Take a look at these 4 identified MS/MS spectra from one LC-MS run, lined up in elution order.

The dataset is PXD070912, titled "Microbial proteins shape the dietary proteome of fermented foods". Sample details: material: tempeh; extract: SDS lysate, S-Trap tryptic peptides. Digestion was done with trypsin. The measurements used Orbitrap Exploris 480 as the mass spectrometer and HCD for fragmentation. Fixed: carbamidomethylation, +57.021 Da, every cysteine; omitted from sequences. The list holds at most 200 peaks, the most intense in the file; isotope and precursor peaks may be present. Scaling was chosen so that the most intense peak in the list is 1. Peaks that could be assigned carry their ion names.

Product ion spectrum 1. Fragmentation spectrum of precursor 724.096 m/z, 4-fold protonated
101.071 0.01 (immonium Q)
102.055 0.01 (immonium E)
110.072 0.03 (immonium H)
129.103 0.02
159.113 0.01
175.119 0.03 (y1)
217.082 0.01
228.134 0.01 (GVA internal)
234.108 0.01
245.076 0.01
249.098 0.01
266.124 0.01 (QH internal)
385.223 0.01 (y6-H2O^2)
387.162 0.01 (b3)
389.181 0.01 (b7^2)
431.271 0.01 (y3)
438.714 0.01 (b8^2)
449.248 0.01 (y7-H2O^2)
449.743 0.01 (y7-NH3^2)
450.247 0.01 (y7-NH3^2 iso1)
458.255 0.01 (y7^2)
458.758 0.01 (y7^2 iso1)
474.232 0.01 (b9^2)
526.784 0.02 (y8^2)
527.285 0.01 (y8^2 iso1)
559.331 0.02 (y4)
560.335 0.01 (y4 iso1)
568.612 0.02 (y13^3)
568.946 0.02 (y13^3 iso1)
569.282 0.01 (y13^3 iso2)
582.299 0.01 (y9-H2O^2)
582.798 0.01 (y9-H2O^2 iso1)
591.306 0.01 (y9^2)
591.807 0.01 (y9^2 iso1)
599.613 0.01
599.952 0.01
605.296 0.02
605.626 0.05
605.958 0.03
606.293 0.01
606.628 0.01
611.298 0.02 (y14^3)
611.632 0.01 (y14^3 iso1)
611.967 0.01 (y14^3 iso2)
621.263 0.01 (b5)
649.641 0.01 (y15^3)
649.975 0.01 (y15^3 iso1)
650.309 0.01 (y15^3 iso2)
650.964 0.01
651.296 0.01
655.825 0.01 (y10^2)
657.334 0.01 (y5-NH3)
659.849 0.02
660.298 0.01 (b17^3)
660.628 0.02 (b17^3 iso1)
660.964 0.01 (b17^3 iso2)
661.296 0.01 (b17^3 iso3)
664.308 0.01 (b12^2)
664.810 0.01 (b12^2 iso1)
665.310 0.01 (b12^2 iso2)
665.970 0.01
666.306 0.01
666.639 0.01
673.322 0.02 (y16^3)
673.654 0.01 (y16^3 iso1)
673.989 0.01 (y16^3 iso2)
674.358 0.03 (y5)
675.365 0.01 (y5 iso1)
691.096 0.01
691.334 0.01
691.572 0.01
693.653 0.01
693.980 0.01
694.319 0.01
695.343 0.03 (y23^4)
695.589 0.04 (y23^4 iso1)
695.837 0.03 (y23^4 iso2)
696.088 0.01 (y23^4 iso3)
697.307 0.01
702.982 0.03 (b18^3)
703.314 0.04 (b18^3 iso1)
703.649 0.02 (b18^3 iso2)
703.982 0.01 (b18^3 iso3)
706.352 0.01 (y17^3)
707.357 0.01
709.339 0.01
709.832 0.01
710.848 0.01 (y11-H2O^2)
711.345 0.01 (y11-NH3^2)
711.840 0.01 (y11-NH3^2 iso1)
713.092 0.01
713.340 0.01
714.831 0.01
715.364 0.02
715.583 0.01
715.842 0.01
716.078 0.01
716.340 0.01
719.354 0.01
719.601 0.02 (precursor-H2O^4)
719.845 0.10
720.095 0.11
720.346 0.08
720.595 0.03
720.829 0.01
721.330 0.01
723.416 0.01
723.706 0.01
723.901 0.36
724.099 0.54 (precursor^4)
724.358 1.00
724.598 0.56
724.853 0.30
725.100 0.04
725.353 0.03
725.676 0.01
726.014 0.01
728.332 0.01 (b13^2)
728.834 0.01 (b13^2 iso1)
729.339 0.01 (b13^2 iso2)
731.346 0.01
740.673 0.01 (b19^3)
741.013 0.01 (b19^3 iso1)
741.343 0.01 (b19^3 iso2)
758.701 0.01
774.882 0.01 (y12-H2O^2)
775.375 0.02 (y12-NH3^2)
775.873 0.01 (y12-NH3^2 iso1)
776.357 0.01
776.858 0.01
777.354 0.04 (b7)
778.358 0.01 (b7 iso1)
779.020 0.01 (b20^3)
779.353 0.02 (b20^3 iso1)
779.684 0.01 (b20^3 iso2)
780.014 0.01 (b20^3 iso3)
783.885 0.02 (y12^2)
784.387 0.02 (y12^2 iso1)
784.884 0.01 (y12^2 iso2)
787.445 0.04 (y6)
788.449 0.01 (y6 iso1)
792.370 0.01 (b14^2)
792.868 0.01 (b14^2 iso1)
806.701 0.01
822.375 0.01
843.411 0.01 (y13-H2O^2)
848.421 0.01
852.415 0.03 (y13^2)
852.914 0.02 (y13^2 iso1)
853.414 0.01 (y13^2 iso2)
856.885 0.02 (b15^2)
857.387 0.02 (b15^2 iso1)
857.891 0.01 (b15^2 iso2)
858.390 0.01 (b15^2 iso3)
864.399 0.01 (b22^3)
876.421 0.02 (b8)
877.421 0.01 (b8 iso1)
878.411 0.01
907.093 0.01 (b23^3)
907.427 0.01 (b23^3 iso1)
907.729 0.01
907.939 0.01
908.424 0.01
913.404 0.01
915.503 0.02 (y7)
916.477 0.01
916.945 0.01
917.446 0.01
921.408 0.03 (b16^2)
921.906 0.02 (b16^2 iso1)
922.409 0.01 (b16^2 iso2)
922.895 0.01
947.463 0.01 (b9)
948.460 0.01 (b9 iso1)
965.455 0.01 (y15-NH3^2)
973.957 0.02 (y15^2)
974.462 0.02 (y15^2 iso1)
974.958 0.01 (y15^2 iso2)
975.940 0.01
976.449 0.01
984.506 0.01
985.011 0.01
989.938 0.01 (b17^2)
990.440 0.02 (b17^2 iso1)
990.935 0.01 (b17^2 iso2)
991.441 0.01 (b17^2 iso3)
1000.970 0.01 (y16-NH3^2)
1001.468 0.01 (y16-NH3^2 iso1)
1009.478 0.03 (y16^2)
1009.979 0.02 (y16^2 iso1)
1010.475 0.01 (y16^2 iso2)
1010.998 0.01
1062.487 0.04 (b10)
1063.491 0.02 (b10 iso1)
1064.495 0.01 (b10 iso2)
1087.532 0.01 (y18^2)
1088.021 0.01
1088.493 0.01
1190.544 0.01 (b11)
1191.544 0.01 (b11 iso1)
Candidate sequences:
1. DRDFSVGVADQHQQEEHQLDQQKR (0.99)
Intensity explained: 40%; Bonds covered: 21 of 23; Residues whose order the peaks leave open: R2-D3, F4-S5

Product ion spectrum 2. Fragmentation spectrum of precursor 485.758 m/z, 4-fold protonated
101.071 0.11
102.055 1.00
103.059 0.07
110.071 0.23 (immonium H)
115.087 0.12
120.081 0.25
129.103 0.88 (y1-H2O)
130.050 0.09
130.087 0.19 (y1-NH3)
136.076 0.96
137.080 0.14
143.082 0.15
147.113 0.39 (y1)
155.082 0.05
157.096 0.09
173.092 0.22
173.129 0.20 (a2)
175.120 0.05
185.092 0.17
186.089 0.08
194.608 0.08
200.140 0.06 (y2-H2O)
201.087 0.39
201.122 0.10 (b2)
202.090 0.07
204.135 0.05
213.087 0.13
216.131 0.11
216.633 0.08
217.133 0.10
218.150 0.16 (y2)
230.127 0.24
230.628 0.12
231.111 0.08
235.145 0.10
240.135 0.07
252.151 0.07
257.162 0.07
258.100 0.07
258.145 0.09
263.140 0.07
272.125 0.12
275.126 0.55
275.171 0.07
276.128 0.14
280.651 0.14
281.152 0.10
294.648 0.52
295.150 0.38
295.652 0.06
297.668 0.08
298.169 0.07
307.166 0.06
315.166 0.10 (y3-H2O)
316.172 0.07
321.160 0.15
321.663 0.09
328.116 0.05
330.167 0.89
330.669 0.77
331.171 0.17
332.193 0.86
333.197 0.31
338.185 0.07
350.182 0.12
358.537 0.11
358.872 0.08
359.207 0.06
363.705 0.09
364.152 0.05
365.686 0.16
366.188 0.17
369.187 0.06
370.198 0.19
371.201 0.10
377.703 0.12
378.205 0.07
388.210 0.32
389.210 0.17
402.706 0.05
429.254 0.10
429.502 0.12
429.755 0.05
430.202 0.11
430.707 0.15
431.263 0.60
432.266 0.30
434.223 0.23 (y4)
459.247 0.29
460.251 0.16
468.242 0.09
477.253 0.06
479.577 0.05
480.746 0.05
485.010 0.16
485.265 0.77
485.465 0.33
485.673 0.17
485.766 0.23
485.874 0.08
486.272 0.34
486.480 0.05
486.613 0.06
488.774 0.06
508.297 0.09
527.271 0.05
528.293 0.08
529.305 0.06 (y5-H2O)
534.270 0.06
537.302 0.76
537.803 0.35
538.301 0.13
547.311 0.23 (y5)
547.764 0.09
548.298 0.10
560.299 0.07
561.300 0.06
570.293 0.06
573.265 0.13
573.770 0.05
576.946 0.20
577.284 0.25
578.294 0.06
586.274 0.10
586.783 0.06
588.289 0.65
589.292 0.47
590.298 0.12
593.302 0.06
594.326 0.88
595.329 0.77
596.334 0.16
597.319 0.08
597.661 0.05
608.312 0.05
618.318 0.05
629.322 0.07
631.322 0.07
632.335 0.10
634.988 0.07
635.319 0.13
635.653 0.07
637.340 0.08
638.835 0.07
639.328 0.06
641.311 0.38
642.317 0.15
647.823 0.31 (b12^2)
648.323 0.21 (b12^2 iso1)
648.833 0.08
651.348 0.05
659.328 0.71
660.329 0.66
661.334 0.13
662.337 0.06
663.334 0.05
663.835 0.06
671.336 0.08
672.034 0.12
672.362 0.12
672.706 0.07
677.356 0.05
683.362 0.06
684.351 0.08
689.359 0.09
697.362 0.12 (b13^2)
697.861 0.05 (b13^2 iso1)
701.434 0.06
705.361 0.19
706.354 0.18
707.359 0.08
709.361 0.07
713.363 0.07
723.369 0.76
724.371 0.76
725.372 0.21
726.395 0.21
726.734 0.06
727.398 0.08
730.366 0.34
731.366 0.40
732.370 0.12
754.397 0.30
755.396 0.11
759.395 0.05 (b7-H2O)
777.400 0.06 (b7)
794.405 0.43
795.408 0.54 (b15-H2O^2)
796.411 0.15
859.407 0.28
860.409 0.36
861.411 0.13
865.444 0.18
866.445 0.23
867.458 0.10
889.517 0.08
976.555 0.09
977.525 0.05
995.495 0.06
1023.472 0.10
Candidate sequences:
1. TVSHSHKTTLSDVLTDAK (0.90)
Intensity explained: 11%; Bonds covered: 7 of 17; Residues whose order the peaks leave open: T1-V2, S3-K7, T8-D12, T15-D16
Another precursor seems to contribute: HHLAEAAEYVGQK/3 at m/z 484.91, with b2 275.126, y2 275.171, y3 332.193, b3 388.210, y4 431.263, b4 459.247, b5 588.289, y5 594.326, b6 659.328, y6 723.369, b7 730.366, y7 794.405, b8 859.407, y8 865.444

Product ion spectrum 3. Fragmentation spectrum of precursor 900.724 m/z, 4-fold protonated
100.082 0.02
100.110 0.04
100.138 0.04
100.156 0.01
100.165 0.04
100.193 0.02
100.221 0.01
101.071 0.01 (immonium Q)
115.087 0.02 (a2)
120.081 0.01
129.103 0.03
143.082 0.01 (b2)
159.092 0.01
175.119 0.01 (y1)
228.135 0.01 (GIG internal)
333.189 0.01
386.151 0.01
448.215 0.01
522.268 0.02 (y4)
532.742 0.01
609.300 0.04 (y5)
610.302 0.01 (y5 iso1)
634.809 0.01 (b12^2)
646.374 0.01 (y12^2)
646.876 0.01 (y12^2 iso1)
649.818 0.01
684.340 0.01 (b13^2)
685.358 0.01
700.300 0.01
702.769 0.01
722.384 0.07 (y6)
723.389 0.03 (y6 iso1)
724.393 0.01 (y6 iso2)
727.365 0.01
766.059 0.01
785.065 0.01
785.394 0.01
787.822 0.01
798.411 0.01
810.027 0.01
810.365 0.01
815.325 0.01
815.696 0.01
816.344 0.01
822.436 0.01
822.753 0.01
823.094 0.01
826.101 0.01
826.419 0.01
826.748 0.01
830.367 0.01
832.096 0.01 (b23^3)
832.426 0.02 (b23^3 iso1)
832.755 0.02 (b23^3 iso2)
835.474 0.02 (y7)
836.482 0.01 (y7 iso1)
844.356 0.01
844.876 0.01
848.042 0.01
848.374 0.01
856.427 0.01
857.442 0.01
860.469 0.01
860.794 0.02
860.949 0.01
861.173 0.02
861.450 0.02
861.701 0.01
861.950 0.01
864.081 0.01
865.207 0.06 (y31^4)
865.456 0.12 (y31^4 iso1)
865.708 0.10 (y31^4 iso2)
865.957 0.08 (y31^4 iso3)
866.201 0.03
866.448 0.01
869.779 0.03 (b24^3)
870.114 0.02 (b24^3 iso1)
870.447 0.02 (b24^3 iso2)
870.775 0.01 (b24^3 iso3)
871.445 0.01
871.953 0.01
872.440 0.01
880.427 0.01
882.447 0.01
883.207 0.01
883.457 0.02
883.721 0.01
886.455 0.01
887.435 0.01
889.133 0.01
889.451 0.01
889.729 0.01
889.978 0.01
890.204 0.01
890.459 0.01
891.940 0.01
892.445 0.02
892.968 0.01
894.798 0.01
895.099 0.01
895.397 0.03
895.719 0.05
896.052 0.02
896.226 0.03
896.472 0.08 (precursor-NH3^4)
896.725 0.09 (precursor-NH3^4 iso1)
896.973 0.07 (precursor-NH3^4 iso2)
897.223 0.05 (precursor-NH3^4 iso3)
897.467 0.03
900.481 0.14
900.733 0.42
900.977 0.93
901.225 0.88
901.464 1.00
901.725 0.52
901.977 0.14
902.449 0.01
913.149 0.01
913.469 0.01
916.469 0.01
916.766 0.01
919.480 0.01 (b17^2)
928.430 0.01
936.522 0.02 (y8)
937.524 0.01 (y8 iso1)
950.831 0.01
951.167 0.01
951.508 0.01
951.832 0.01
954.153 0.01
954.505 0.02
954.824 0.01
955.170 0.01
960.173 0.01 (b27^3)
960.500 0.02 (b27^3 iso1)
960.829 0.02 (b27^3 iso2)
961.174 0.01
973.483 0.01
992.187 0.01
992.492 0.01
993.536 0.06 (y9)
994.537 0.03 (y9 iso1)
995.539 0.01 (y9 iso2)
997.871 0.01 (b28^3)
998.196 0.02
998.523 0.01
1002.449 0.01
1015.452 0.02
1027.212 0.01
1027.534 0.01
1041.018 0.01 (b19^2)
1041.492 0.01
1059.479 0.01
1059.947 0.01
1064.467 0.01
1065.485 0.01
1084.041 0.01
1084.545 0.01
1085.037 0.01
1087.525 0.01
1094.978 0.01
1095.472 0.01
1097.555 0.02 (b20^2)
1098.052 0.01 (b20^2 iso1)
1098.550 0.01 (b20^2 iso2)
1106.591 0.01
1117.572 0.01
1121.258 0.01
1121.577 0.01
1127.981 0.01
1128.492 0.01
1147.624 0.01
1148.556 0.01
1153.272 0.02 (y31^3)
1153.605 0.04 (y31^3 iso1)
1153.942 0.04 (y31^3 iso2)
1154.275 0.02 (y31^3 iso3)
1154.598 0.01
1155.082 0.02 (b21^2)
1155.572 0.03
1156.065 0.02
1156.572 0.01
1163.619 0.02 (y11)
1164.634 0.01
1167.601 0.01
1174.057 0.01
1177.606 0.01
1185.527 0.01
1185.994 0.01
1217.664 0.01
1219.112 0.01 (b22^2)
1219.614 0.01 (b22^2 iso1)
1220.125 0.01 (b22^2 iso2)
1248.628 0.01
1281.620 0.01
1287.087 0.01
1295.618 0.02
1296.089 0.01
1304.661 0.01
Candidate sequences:
1. AAPTGNERCPLTVVQSRNELDKGIGTIISSPYR (0.90)
Intensity explained: 21%; Bonds covered: 16 of 32; Residues whose order the peaks leave open: P3-T12, V14-R17, N18-E19, S30-Y32

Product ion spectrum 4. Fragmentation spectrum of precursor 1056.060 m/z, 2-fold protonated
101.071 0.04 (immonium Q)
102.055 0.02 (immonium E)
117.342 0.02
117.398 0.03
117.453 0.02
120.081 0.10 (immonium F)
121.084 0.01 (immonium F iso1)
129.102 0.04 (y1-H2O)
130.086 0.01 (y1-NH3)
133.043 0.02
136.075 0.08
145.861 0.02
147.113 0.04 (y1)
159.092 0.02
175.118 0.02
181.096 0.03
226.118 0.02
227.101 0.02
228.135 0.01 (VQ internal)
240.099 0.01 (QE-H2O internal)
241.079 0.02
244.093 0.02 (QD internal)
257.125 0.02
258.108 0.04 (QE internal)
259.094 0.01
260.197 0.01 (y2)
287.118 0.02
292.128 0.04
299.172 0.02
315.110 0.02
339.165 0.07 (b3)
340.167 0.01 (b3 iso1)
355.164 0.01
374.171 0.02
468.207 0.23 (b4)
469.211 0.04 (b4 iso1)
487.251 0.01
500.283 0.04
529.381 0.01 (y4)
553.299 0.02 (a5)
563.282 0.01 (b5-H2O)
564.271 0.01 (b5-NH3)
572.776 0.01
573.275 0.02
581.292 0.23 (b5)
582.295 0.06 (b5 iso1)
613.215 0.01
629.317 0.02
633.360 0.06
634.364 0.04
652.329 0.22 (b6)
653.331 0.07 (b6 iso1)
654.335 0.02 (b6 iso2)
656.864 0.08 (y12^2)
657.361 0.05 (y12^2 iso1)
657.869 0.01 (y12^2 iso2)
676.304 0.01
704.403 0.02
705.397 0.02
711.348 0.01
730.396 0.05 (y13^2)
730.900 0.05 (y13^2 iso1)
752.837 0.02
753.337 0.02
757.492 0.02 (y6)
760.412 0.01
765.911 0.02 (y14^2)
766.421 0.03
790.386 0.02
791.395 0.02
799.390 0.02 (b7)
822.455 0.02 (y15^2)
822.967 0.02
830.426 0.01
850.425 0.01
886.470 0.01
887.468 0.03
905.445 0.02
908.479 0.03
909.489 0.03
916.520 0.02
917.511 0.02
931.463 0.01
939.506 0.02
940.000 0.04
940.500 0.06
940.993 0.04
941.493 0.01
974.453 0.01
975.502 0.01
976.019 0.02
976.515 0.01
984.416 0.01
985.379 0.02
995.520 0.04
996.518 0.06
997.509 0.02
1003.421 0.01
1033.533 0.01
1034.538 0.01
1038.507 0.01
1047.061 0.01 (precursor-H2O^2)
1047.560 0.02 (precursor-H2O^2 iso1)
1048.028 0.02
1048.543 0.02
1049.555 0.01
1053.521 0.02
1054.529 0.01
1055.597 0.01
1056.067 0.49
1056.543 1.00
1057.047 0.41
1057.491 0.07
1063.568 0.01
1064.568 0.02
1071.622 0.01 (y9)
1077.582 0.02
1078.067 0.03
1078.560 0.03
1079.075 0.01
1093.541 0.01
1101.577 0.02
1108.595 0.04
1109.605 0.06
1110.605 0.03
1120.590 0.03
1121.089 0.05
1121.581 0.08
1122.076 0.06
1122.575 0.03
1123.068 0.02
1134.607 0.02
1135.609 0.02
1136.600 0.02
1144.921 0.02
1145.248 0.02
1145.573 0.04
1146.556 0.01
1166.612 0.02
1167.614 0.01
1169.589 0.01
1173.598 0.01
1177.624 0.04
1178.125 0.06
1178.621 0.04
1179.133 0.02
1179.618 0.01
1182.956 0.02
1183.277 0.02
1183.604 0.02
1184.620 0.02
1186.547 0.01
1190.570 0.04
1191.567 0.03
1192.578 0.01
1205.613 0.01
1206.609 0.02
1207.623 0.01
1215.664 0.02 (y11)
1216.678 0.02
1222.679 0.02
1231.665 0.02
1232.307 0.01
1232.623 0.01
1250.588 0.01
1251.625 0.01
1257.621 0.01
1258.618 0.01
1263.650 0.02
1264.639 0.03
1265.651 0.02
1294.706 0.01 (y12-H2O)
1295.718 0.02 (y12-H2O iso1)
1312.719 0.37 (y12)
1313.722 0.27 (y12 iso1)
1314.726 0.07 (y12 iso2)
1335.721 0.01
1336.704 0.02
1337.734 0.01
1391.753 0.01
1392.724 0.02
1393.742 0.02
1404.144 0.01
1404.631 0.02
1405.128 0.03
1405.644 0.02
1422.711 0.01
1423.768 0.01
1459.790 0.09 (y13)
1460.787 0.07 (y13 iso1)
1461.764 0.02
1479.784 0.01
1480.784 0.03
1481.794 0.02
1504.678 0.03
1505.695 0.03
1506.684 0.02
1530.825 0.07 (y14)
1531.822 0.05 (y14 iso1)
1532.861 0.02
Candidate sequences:
1. [-17.0265]-QVQELAFPGSAQDVERLLK (0.90)
Intensity explained: 34%; Bonds covered: 11 of 18; Residues whose order the peaks leave open: Q1-Q3, G9-S10, A11-D13, V14-E15, R16-L17